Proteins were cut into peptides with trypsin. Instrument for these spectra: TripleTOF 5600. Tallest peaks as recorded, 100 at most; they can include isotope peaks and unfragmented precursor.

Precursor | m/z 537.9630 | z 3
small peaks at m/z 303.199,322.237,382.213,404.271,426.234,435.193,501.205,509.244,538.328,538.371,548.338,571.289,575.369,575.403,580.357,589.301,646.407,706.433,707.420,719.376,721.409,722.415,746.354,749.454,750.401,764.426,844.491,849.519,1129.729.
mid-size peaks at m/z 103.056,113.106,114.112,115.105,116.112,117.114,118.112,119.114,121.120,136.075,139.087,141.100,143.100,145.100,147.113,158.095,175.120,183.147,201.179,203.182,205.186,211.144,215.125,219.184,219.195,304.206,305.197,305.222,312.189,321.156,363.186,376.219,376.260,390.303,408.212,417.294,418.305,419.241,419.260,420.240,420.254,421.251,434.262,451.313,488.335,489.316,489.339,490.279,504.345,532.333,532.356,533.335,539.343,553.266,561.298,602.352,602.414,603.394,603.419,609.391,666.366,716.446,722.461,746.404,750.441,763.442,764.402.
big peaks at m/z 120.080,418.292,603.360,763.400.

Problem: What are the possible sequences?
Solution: (itraq8)-LANFVPLTNYR
Posterior probability: 0.99

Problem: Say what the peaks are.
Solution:
113.106 tag reporter
114.112 tag reporter
115.105 tag reporter
116.112 tag reporter
117.114 tag reporter
118.112 tag reporter
119.114 tag reporter
121.120 tag reporter
136.075 immonium Y
158.095 y(1)-NH3
175.120 y(1)
321.156 y(2)-NH3
382.213 y(6)++
390.303 a(1)
418.292 b(1)
426.234 int. PLTN
435.193 y(3)-NH3
489.339 b(2)
553.266 y(4)
589.301 y(10)-NH3++
666.366 y(5)
750.441 b(4)
763.400 y(6)
764.402 y(6) isotope
849.519 b(5)

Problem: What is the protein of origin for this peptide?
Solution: Tripeptidyl-peptidase 2 (Ahy_A09g042494, A0A445BG52), residues 330 to 340 (shared; other genes: 2).

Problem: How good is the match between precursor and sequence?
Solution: Theory gives m/z 537.9769; the error is then -25.8 ppm.

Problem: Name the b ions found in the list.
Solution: b1, b2, b4 and b5.

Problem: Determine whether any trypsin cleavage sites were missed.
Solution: There are none.